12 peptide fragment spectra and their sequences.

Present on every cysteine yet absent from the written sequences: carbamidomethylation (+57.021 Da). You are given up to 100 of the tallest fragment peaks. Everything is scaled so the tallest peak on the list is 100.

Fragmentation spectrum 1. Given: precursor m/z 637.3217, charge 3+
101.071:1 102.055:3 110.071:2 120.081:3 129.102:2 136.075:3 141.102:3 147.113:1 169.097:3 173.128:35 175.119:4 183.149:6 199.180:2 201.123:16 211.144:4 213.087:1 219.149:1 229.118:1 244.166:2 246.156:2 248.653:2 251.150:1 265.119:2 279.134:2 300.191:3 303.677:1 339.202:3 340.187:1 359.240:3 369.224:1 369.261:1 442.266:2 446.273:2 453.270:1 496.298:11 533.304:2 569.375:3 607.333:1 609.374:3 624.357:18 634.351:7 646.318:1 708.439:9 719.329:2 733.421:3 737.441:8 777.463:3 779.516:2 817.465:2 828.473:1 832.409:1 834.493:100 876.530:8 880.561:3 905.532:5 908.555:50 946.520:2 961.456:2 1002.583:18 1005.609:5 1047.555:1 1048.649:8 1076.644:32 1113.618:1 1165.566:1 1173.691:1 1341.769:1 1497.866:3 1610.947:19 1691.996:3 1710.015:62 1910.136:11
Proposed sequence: VFADNVVESSEVTSGLTR 0.90
Chemical formula: C81H132N22O31; Mass error: +0.2 ppm; Share of listed intensity explained: 6%
Peak identities: imm(E) 102.055 | imm(F) 120.081 | y1 175.119 | a2 219.149 | y4 446.273 | y5 533.304 | y6 634.351 | b6 646.318 | y7 733.421 | y16++ 832.409 | b9 961.456 | y11 1165.566

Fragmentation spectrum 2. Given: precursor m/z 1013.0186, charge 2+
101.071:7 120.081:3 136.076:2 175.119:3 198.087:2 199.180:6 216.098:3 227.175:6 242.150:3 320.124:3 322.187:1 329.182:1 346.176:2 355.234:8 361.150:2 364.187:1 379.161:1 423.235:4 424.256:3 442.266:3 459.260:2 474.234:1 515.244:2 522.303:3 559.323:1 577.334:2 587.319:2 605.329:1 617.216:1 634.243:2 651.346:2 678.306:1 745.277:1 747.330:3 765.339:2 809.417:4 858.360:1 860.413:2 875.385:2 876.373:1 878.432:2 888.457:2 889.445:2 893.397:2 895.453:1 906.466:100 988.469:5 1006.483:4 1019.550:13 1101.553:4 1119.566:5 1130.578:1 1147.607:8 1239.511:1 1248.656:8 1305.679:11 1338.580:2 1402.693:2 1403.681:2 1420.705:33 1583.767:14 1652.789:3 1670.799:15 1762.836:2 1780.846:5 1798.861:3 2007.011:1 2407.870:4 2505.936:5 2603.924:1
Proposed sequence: ILQSYNGTQIPGTEVTFR selected as M+1 0.90
Chemical formula: C90H142N24O29; Share of listed intensity explained: 66%
Peak identities: imm(Q) 101.071 | imm(F) 120.081 | imm(Y) 136.076 | y1 175.119 | int QS-H2O 198.087 | a2 199.180 | int QS 216.098 | b2 227.175 | int LQ 242.150 | y2 322.187 | int LQS 329.182 | b3 355.234 | int QSY-H2O 361.150 | int QSY 379.161 | y3 423.235 | b4-H2O 424.256 | b4 442.266 | y4 522.303 | a5 577.334 | b5-H2O 587.319 | b5 605.329 | y5 651.346 | y7 809.417 | b8-NH3 860.413 | y8-H2O 888.457 | y8-NH3 889.445 | y8 906.466 | b9-NH3 988.469 | y9 1019.550 | b10-NH3 1101.553 | y10-NH3 1130.578 | y10 1147.607 | y11 1248.656 | y12 1305.679 | y13-NH3 1402.693 | y15-NH3 1652.789 | y16-NH3 1780.846

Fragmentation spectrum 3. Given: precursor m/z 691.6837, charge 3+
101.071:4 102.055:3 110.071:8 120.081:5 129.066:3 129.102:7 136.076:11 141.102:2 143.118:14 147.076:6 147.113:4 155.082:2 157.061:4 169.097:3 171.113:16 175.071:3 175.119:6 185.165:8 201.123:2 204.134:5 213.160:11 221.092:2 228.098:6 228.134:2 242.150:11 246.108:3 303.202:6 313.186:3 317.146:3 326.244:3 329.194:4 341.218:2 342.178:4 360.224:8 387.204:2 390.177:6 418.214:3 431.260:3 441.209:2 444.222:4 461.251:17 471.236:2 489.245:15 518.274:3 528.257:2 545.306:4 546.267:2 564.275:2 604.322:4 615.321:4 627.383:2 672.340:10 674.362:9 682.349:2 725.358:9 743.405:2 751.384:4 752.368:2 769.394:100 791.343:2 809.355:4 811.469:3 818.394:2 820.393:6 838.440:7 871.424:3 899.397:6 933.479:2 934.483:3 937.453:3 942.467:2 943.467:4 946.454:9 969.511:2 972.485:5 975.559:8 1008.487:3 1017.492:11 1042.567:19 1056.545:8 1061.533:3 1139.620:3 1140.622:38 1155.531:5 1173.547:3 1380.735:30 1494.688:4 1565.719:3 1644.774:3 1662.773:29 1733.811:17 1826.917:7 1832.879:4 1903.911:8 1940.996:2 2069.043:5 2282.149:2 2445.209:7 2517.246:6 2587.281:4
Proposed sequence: VLEDITM[Oxidation]QASSLPGSAQPGR 0.99
Chemical formula: C86H145N25O32S; Mass error: +4.1 ppm; Share of listed intensity explained: 29%
Peak identities: imm(Q) 101.071 | imm(E) 102.055 | y1 175.119 | a2 185.165 | b2 213.160 | int ASS-H2O 228.098 | int ASS 246.108 | y3 329.194 | int PGSAQ 441.209 | y6 615.321 | y7 672.340 | y8-H2O 751.384 | y15++ 752.368 | y8 769.394 | b7 818.394 | b8 946.454 | y10 969.511 | b9 1017.492 | y11 1056.545 | b11-H2O 1173.547

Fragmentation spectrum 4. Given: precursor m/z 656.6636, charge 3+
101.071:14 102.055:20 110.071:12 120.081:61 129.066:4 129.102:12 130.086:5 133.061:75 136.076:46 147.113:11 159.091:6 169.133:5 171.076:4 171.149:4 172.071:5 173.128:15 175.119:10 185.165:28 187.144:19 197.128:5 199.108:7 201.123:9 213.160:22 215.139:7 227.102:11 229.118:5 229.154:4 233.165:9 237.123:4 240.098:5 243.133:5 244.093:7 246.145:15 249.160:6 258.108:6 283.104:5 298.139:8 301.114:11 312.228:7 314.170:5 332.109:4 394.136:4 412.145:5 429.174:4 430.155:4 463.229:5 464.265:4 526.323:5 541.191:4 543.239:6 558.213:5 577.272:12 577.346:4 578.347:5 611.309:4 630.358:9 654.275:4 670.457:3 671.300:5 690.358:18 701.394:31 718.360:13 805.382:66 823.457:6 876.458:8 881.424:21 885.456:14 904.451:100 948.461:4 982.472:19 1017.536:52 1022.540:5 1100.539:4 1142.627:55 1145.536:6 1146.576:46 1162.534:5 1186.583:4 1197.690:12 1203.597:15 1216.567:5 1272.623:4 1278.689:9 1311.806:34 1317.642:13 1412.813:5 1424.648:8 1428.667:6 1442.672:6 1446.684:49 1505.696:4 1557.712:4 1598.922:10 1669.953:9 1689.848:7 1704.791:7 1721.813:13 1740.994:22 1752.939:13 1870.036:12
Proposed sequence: VIVVDPEAYTYDDEVLK 0.99
Chemical formula: C90H138N18O31; Mass error: -4.3 ppm; Share of listed intensity explained: 18%
Peak identities: imm(E) 102.055 | y1-H2O 129.102 | y1-NH3 130.086 | imm(Y) 136.076 | y1 147.113 | a2 185.165 | b2 213.160 | b3 312.228 | b5 526.323 | y6 718.360 | b8 823.457 | y7 881.424 | y8 982.472 | y9 1145.536 | y10 1216.567 | y12-H2O 1424.648 | y12 1442.672

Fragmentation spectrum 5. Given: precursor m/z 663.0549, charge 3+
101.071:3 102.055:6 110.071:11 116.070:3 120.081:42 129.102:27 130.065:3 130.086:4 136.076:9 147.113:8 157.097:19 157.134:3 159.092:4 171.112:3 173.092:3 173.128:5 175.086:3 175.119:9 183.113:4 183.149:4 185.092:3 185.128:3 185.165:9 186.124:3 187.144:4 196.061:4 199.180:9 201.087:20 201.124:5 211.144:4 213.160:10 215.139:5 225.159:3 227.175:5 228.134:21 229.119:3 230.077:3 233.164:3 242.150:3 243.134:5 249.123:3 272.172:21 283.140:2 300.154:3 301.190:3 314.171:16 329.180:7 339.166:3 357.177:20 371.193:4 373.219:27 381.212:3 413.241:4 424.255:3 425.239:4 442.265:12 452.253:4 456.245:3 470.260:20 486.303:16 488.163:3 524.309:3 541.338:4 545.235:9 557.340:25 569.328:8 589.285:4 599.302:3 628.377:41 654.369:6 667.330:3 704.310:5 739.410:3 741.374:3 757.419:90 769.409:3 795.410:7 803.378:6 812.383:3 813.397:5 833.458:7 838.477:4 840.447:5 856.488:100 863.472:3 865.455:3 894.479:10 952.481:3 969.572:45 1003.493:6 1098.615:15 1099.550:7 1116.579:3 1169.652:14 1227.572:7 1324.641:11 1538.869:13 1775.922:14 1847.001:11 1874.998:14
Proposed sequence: VIVHPLVLLSIVDHYNR 0.90
Chemical formula: C93H151N25O23; Mass error: +0.7 ppm; Share of listed intensity explained: 9%
Peak identities: imm(H) 110.071 | imm(Y) 136.076 | y1 175.119 | a2 185.165 | b2 213.160 | y4 589.285 | y5 704.310 | y6 803.378 | y8 1003.493 | y9-NH3 1099.550 | y9 1116.579 | y13 1538.869

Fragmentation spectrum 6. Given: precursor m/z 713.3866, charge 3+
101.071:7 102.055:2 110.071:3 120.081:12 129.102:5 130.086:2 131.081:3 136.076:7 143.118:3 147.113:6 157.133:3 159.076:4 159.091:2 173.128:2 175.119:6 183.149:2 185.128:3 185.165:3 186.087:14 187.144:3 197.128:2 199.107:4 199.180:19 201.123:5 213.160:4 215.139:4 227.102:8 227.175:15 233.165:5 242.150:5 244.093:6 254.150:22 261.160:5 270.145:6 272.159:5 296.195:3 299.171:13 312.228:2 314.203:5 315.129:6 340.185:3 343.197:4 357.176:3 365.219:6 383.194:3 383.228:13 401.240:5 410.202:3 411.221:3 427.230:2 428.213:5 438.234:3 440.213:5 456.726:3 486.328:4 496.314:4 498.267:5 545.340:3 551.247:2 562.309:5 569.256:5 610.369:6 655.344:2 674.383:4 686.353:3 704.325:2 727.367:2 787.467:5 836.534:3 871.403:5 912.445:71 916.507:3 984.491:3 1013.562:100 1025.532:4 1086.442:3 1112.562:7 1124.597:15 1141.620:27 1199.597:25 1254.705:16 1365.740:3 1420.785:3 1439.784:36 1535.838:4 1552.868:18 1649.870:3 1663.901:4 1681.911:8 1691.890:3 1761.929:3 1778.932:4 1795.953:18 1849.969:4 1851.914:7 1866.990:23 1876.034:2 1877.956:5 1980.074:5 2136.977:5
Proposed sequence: GTIANEIGQIQPELEELKR 0.99
Chemical formula: C92H156N26O32; Mass error: +0.0 ppm; Share of listed intensity explained: 57%
Peak identities: imm(Q) 101.071 | imm(E) 102.055 | a2 131.081 | int IA-CO 157.133 | b2 159.076 | y1 175.119 | int IA 185.128 | int AN 186.087 | int TI-CO 187.144 | int TI-H2O 197.128 | int PE-CO 199.107 | int TI 215.139 | int PE 227.102 | int QI 242.150 | int NE 244.093 | b3-H2O 254.150 | b3 272.159 | int IAN 299.171 | int ANE 315.129 | int PEL 340.185 | b4 343.197 | int NEI 357.176 | int GQIQ 427.230 | int IANE 428.213 | b5-NH3 440.213 | y4 545.340 | y9-H2O++ 562.309 | b6-NH3 569.256 | y5 674.383 | y6 787.467 | y7 916.507 | y8 1013.562 | y9-NH3 1124.597 | y9 1141.620 | y10 1254.705 | y11-NH3 1365.740 | y12 1439.784 | y13-NH3 1535.838 | y13 1552.868 | y14-H2O 1663.901 | y14 1681.911 | y15-NH3 1778.932 | y15 1795.953 | y16-NH3 1849.969 | y16 1866.990 | y17 1980.074

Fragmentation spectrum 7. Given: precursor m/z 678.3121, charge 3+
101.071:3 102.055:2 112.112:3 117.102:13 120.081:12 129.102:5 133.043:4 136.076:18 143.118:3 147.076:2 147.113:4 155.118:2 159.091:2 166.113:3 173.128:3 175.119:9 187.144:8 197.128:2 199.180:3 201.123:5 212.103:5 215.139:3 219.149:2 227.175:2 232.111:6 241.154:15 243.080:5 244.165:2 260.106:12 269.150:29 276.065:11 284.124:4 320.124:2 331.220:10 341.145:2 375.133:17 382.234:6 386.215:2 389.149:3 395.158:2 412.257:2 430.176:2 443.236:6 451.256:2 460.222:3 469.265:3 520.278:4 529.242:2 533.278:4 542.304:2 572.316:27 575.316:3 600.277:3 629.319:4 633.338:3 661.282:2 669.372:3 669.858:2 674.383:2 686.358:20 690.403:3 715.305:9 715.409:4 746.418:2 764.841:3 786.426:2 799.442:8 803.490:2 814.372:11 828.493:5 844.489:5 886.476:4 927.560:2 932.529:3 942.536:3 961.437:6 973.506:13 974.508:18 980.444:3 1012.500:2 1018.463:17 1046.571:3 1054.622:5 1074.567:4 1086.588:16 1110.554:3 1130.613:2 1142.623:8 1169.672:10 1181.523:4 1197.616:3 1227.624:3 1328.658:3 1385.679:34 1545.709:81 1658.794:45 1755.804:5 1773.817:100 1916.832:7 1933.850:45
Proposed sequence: VCDICGAFLSVYDSDRR 0.99
Chemical formula: C85H133N25O29S2; Mass error: +0.1 ppm; Share of listed intensity explained: 53%
Peak identities: imm(F) 120.081 | imm(C(cam)) 133.043 | imm(Y) 136.076 | y2++ 166.113 | int LS-CO 173.128 | y1 175.119 | int LS 201.123 | a2 232.111 | b2 260.106 | int CD 276.065 | y2 331.220 | b3 375.133 | int CDI 389.149 | y4 533.278 | y10++ 629.319 | y13-NH3++ 764.841 | y8-NH3 980.444 | y9 1110.554 | y11 1328.658 | y12 1385.679 | y13 1545.709 | y14 1658.794 | y15-H2O 1755.804 | y15 1773.817 | y16-NH3 1916.832 | y16 1933.850

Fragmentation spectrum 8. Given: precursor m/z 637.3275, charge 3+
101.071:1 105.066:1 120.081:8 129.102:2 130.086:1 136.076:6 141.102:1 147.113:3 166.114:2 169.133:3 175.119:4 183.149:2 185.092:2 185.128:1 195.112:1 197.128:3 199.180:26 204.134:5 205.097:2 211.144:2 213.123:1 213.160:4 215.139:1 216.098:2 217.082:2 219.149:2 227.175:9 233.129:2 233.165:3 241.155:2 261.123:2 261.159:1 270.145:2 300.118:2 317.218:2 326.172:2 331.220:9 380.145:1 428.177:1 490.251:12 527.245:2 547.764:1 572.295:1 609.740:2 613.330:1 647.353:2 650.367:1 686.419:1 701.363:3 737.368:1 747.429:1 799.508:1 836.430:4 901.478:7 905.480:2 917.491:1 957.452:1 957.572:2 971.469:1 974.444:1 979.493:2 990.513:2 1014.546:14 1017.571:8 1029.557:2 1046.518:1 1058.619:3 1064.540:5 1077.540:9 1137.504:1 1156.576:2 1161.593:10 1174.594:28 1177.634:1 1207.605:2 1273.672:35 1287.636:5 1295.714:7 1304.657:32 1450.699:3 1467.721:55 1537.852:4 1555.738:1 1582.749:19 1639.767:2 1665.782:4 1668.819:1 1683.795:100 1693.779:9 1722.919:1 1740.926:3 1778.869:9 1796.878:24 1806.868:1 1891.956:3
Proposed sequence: ILTDYPIDLEQYDRR 0.99
Chemical formula: C85H132N22O28; Mass error: +1.3 ppm; Share of listed intensity explained: 58%
Peak identities: imm(Q) 101.071 | imm(Y) 136.076 | y2++ 166.114 | y1 175.119 | int PI-CO 183.149 | int LT-H2O 197.128 | a2 199.180 | int PI 211.144 | int LT 215.139 | int TD 217.082 | b2 227.175 | int YP-CO 233.129 | int YP 261.123 | int PID 326.172 | y2 331.220 | int TDY 380.145 | y7++ 490.251 | y8++ 547.764 | y5 737.368 | y7 979.493 | y9 1207.605 | y10-NH3 1287.636 | y10 1304.657 | y11-NH3 1450.699 | y11 1467.721 | y12 1582.749 | y13-H2O 1665.782 | y13 1683.795 | y14-H2O 1778.869 | y14 1796.878

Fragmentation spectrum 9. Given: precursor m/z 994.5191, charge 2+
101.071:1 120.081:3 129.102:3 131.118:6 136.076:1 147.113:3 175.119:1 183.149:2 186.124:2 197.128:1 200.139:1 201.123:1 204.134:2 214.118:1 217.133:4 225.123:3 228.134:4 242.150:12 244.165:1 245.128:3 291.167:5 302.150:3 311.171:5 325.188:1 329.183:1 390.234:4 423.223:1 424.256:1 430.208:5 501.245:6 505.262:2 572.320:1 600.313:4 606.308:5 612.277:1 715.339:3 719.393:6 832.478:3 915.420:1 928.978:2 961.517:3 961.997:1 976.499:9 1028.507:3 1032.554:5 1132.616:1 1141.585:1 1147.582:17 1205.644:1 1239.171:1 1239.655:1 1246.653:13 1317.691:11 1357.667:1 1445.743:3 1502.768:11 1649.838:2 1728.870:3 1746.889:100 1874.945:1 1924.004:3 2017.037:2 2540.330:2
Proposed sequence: IQPFGQAVDAEILTDVSGK 0.99
Chemical formula: C88H142N22O30; Mass error: -1.3 ppm; Share of listed intensity explained: 80%
Peak identities: imm(Q) 101.071 | imm(F) 120.081 | y1-H2O 129.102 | y1 147.113 | y2-H2O 186.124 | y2 204.134 | int PF-CO 217.133 | b2-NH3 225.123 | b2 242.150 | int PF 245.128 | y3 291.167 | int PFG 302.150 | y4 390.234 | int QPFG 430.208 | int PFGQA 501.245 | y5 505.262 | int PFGQAV 600.313 | y6 606.308 | y7 719.393 | y8 832.478 | y18-H2O++ 928.978 | y9 961.517 | y10 1032.554 | y11 1147.582 | y12 1246.653 | y13 1317.691 | y14 1445.743 | y15 1502.768 | y16 1649.838 | y17-H2O 1728.870 | y17 1746.889 | y18 1874.945

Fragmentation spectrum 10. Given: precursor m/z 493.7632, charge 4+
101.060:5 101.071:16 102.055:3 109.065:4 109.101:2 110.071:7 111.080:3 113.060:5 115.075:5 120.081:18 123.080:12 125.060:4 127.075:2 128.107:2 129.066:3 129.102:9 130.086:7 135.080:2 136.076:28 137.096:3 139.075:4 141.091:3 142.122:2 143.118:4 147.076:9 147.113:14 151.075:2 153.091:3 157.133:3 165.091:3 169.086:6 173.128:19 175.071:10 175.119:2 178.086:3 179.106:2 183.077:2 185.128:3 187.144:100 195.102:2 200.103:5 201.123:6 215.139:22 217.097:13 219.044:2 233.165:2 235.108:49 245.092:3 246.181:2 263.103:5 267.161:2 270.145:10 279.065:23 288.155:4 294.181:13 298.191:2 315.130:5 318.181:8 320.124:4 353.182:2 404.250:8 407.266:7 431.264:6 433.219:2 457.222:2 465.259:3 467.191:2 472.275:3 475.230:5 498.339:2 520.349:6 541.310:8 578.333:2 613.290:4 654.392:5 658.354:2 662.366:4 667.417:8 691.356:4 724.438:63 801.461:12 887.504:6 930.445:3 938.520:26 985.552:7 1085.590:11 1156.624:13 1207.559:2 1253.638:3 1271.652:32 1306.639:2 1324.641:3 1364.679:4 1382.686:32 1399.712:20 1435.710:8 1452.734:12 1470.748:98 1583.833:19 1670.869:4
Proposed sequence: TLSSIAQDAFHFLHGTVK 0.99
Chemical formula: C90H138N24O26; Mass error: +1.2 ppm; Share of listed intensity explained: 58%
Peak identities: imm(Q) 101.071 | imm(H) 110.071 | imm(F) 120.081 | y1-H2O 129.102 | y1-NH3 130.086 | int SS-CO 147.076 | y1 147.113 | int IA-CO 157.133 | int LS-CO 173.128 | int SS 175.071 | int IA 185.128 | a2 187.144 | int AQ 200.103 | int LS 201.123 | b2 215.139 | y2 246.181 | int LSS-H2O 270.145 | int LSS 288.155 | int AQD 315.130 | y4 404.250 | y5 541.310 | y6 654.392 | y12-H2O++ 691.356 | y7 801.461 | y8 938.520 | y9 1085.590 | y10 1156.624 | y11-H2O 1253.638 | y11 1271.652 | y12-NH3 1382.686 | y12 1399.712 | y13-H2O 1452.734 | y13 1470.748 | y14 1583.833 | y15 1670.869

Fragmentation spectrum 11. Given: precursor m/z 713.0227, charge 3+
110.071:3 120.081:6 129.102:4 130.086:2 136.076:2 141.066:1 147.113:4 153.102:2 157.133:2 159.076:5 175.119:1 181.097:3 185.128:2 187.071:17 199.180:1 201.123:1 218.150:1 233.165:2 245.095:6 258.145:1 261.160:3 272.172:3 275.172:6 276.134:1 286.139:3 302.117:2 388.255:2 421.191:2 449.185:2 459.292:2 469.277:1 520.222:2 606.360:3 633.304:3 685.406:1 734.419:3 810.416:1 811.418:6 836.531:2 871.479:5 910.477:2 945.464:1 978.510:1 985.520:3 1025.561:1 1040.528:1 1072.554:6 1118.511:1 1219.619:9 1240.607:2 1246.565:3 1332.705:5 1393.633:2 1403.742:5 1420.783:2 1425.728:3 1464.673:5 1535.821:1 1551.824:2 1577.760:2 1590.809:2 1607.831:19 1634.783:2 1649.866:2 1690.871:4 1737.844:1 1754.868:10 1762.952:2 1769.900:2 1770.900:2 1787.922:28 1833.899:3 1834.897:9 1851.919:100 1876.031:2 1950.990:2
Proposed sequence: GEVPM[Oxidation]GFALFSNHQFAIGAK 0.99
Chemical formula: C98H145N25O27S; Mass error: +0.0 ppm; Share of listed intensity explained: 82%
Peak identities: imm(H) 110.071 | imm(F) 120.081 | y1-H2O 129.102 | y1-NH3 130.086 | y1 147.113 | int AL-CO 157.133 | a2 159.076 | int AL 185.128 | b2 187.071 | y2-NH3 201.123 | y2 218.150 | int LF-CO 233.165 | int PM[Oxidation] 245.095 | a3 258.145 | int LF 261.160 | y3 275.172 | int QF 276.134 | b3 286.139 | int PM[Oxidation]G 302.117 | y4 388.255 | int PM[Oxidation]GF 449.185 | y5 459.292 | int PM[Oxidation]GFA 520.222 | y6 606.360 | int PM[Oxidation]GFAL 633.304 | y7 734.419 | y8 871.479 | y9 985.520 | y19++ 1040.528 | y10 1072.554 | y11 1219.619 | y12 1332.705 | y13 1403.742 | y15-NH3 1590.809 | y15 1607.831 | y16-CH4SO 1690.871 | y16-NH3 1737.844 | y16 1754.868 | y17-CH4SO 1787.922 | y17-H2O 1833.899 | y17-NH3 1834.897 | y17 1851.919 | y18 1950.990

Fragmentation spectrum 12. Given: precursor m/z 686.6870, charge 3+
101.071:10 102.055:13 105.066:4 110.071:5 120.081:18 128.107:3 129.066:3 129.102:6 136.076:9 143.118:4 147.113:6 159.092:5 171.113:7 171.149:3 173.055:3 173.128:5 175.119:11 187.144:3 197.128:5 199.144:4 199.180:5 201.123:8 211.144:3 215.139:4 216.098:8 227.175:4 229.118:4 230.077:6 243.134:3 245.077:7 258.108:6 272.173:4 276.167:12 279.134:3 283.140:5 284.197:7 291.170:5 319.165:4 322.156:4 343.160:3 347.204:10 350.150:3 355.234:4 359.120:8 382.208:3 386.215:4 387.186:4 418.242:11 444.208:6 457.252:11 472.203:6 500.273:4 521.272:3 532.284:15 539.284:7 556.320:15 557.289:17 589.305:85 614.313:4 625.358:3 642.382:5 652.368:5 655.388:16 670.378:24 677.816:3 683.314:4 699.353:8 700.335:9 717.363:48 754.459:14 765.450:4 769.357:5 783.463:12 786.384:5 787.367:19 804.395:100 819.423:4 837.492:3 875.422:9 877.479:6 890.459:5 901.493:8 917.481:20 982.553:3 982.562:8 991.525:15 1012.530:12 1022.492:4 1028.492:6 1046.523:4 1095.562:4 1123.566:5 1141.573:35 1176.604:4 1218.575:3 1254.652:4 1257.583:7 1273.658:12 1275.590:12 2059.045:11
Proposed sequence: AGELTAAELDSVM[Oxidation]VVVANPR 0.85 or AGELSAAELDSLM[Oxidation]VVVANPR 0.05
Different peptides fit this precursor.
Chemical formula: C87H148N24O31S; Mass error: -3.5 ppm; Share of listed intensity explained: 13%
Peak identities under the best match: a2 101.071 | imm(E) 102.055 | b2 129.066 | y1 175.119 | b3 258.108 | y2 272.173 | y3 386.215 | y4 457.252 | y5 556.320 | b7 614.313 | y6 655.388 | y7 754.459 | y8-CH4SO 837.492 | y8 901.493

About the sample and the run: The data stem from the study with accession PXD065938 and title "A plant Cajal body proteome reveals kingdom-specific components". Sample organism: Nicotiana benthamiana. Digestion of the proteins employed trypsin. Note that fragments of known charge are reported as if singly charged.